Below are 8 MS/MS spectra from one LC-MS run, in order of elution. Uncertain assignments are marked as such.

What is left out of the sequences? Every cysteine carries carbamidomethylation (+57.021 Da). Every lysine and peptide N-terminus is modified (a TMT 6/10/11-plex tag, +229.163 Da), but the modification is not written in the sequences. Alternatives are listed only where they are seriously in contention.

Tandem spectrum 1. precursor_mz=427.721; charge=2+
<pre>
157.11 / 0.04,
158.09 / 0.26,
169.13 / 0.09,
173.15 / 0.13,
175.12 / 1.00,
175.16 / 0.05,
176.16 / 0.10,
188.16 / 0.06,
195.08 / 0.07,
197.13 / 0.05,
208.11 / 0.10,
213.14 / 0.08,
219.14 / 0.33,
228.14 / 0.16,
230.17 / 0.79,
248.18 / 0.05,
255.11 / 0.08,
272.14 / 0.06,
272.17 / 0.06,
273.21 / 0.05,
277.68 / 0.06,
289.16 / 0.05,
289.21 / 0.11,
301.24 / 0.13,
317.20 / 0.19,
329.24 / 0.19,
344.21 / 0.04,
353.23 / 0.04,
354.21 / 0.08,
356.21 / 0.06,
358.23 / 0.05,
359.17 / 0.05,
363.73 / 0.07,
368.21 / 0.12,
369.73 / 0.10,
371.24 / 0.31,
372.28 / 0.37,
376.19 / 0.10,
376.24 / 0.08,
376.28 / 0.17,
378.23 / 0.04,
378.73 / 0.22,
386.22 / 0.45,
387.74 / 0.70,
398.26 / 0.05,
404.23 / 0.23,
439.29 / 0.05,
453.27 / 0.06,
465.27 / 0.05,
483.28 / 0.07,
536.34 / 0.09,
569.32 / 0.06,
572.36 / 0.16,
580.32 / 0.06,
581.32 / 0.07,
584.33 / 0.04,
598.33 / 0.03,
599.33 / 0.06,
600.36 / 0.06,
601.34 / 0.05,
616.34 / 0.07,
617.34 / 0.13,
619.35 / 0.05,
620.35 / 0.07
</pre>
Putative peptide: no peptide assigned
Neutral mass: 853.427 Da

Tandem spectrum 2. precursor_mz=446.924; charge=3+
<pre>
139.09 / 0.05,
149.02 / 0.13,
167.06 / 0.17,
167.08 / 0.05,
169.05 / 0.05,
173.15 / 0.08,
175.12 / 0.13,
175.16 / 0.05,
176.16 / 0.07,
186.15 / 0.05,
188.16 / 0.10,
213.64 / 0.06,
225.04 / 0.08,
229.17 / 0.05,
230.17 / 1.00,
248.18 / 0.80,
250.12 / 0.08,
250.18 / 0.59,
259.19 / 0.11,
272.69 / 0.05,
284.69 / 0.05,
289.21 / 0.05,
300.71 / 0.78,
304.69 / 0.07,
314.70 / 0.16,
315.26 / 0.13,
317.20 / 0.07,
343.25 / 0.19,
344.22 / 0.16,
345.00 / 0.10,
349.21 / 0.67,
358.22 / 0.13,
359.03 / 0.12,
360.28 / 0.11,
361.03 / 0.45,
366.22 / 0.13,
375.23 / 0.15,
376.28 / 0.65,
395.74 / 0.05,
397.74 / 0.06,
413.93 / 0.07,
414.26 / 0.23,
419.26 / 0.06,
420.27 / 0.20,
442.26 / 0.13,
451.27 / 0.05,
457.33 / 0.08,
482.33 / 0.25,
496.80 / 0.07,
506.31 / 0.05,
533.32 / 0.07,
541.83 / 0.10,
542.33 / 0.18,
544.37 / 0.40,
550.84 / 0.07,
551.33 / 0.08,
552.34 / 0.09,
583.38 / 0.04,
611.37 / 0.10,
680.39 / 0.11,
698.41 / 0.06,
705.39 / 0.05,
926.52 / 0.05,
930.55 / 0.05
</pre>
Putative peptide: IRES(ph)PAK
Conf.: favoured, 75%
Could also be: anything else - outside chance, 25%
Neutral mass: 1337.750 Da
Ion assignments: {"tag ion": 230.17, "b4-H3PO4++": 349.21, "y1": 376.28, "b2++": 250.18, "y3": 544.37, "b2-NH3": 482.33, "prec-H3PO4+++": 414.26, "b1": 343.25, "b3++": 314.70, "a1": 315.26, "b3-NH3": 611.37, "b5-H3PO4++": 397.74, "y3++": 272.69}

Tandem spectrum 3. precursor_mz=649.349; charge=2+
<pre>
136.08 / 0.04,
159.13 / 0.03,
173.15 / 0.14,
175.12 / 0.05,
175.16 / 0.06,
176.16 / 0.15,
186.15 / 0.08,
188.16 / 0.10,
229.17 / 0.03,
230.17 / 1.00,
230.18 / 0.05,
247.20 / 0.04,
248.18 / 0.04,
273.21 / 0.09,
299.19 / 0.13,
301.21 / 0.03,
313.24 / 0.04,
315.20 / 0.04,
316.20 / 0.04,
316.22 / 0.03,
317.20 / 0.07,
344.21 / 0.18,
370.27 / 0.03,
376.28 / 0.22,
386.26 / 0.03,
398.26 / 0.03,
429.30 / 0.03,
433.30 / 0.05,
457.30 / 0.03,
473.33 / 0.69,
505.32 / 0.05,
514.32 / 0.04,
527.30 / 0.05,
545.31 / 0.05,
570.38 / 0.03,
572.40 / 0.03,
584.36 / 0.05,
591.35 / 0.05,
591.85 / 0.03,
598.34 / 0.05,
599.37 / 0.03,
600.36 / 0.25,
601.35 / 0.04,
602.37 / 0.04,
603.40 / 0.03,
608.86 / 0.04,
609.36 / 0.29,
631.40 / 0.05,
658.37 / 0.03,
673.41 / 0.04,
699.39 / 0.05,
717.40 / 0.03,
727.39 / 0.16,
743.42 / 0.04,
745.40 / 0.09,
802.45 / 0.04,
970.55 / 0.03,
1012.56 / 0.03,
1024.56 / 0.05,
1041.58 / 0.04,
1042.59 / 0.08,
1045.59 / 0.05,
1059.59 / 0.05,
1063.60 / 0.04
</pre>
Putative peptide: S(ph)VEAEPK
Conf.: probable, 90%
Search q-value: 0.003 | Protein's organism: Mus musculus | Neutral mass: 1296.683 Da | Order taken from the database: S1-V2
Ion assignments: {"tag ion": 230.17, "y2": 473.33, "prec-H3PO4++": 600.36, "y1": 376.28, "b5-H3PO4": 727.39, "b4-H3PO4": 598.34, "b3-H3PO4": 527.30, "y3-H2O": 584.36, "y4": 673.41, "y3": 602.37, "y5": 802.45, "b2-H3PO4": 398.26}

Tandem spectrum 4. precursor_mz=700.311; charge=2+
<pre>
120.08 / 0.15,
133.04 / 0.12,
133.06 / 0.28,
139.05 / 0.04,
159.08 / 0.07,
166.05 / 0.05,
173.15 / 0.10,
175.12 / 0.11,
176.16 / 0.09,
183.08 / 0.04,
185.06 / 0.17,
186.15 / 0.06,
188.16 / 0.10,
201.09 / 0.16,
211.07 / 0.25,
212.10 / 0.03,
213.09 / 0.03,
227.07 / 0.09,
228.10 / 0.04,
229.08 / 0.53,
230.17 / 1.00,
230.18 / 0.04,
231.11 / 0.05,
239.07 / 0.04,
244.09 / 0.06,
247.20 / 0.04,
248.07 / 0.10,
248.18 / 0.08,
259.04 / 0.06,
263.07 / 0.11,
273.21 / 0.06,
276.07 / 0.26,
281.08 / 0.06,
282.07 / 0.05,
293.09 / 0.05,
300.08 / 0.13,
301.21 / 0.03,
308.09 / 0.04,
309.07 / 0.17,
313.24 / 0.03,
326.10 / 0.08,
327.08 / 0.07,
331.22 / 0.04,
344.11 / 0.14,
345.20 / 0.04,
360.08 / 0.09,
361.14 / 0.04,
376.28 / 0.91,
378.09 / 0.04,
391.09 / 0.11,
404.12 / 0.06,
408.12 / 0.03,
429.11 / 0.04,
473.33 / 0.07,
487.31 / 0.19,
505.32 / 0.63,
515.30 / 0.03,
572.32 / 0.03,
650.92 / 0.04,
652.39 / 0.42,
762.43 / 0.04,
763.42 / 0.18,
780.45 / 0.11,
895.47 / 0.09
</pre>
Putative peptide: unidentified
Neutral mass: 1398.607 Da

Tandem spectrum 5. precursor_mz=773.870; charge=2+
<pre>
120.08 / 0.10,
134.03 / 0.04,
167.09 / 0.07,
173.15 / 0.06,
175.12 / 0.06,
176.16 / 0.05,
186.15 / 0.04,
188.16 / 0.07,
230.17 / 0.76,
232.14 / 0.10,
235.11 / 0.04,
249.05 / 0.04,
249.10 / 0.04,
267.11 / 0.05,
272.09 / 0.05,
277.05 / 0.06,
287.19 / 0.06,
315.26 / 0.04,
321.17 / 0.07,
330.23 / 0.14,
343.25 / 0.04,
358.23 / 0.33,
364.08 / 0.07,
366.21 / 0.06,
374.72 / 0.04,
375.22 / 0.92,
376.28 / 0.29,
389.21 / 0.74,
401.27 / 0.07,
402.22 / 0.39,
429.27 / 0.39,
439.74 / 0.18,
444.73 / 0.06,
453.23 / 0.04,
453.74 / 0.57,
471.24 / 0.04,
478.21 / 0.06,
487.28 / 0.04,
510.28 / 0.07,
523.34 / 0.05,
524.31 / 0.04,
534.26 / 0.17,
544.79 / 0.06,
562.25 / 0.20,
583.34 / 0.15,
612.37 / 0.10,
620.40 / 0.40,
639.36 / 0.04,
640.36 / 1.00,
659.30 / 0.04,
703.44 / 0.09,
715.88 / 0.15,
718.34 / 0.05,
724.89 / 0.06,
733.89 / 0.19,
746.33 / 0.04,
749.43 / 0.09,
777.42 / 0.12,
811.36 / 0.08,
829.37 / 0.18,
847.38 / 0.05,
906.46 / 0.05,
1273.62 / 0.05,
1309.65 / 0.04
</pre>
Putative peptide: GDCPST(ph)PFK
Conf.: probable, 90%
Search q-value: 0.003 | Protein's organism: Mus musculus | Neutral mass: 1545.725 Da | Order taken from the database: none
Ion assignments: {"tag ion": 230.17, "y3": 620.40, "b2": 402.22, "y1": 376.28, "b3": 562.25, "b6-H3PO4": 829.37, "a3": 534.26, "immonium F": 120.08, "y4-H3PO4": 703.44, "y5++": 444.73, "prec-H3PO4++": 724.89, "b1": 287.19, "y2": 523.34, "a5": 718.34, "b4": 659.30, "b5": 746.33}

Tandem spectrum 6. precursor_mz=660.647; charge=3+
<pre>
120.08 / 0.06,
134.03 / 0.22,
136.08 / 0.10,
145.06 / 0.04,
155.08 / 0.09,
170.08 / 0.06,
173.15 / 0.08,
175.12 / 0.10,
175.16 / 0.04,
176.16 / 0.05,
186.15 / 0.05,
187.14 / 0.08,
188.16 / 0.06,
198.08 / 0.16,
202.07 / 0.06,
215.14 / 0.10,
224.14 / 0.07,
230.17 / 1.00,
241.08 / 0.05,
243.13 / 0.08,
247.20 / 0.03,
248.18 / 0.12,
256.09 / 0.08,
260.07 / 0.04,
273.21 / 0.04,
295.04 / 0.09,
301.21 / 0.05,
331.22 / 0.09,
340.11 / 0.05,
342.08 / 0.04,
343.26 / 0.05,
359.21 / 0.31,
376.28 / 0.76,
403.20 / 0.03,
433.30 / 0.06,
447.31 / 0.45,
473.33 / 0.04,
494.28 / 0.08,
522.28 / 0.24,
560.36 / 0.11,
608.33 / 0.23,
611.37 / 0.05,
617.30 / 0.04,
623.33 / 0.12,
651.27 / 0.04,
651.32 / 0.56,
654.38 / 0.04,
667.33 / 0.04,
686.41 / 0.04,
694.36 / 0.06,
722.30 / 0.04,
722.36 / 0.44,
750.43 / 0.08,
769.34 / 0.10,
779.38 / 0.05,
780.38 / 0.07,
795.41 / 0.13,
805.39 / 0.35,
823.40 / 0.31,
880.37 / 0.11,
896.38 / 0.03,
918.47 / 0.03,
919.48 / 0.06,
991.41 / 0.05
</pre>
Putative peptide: no confident match
Neutral mass: 1978.919 Da

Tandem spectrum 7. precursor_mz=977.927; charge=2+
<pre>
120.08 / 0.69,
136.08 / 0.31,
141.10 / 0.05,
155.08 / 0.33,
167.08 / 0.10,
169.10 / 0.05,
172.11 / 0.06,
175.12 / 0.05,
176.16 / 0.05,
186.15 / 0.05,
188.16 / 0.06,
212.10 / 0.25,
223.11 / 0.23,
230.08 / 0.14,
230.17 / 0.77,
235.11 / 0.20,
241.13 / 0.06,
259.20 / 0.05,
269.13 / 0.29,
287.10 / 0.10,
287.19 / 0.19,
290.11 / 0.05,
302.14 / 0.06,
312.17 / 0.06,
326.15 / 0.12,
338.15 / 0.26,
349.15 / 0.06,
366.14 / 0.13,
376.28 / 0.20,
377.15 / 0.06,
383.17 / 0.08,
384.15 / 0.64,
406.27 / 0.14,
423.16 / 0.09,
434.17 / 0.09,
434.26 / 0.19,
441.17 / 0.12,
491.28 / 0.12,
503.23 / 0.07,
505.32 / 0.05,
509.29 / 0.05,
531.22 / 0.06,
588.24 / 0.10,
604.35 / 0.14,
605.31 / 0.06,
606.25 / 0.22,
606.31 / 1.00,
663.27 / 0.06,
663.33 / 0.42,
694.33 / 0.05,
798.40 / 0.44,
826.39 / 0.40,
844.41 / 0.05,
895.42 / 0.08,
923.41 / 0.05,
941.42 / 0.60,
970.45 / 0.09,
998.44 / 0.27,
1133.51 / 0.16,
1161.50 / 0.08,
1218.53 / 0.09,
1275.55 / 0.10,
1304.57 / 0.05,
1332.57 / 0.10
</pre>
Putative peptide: none found
Neutral mass: 1953.839 Da

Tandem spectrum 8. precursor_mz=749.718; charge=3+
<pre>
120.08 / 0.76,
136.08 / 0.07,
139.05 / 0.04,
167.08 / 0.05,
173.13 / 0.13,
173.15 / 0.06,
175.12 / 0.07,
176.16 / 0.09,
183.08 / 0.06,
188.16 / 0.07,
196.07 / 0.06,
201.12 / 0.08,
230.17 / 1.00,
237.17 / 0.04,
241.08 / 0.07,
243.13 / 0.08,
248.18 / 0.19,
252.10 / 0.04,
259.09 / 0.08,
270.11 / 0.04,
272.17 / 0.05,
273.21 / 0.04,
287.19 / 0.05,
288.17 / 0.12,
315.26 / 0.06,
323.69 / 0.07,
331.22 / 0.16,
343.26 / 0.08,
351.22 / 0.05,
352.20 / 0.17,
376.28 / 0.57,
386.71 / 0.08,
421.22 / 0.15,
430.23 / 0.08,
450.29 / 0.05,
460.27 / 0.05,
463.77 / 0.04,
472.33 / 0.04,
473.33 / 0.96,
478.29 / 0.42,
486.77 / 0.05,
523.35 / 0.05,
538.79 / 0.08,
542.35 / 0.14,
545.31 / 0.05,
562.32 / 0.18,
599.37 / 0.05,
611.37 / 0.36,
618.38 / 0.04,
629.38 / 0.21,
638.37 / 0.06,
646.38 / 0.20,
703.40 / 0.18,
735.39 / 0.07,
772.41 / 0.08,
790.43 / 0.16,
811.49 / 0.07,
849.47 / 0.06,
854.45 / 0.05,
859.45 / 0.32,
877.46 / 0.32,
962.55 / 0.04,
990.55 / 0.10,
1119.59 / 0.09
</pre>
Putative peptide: TFPAGSSLEEAS(ph)LSSPK with an M+1 precursor
Conf.: probable, 90%
Neutral mass: 2246.132 Da (M+1 peak) | Order taken from the database: P3-A4, E10-S15
Ion assignments: {"tag ion": 230.17, "y2": 473.33, "immonium F": 120.08, "y1": 376.28, "b2": 478.29, "b7-H2O": 859.45, "b7": 877.46, "y4-H2O": 629.38, "b4": 646.38, "b5": 703.40, "b1": 331.22, "b6": 790.43, "y3-H2O": 542.35, "int(SL-CO)": 173.13, "b8": 990.55, "b9": 1119.59, "int(LE)": 243.13, "int(SL)": 201.12, "int(EE)": 259.09, "b6-H2O": 772.41, "int(EE-H2O)": 241.08, "a7": 849.47, "a2": 450.29, "y3-NH3++": 272.17, "b2-H2O": 460.27, "y2++": 237.17, "a8": 962.55, "a4": 618.38}

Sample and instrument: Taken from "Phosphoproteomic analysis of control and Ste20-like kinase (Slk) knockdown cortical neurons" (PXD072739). Derived from Mus musculus. The study asks which phosphorylation sites in mouse cortical neurons depend on the kinase SLK. Cultured neurons were transduced with control or shRNA against Slk lentivirus (5 replicates each), TMT10plex-labelled, combined, phospho-enriched and fractionated, so each run holds all conditions mixed. Experimental condition: material: cultured cortical neurons; time: 14-15 days in vitro; medium: Basal Medium Eagle with B-27, FBS, glucose, L-glutamine; extract: phosphopeptide enrichment; mixed conditions: control vector (channels 126-128C) and Slk knockdown shRNA (channels 129N-131). The peptides come from proteins digested with trypsin. Instrument used: Q Exactive. Fragmentation used: HCD.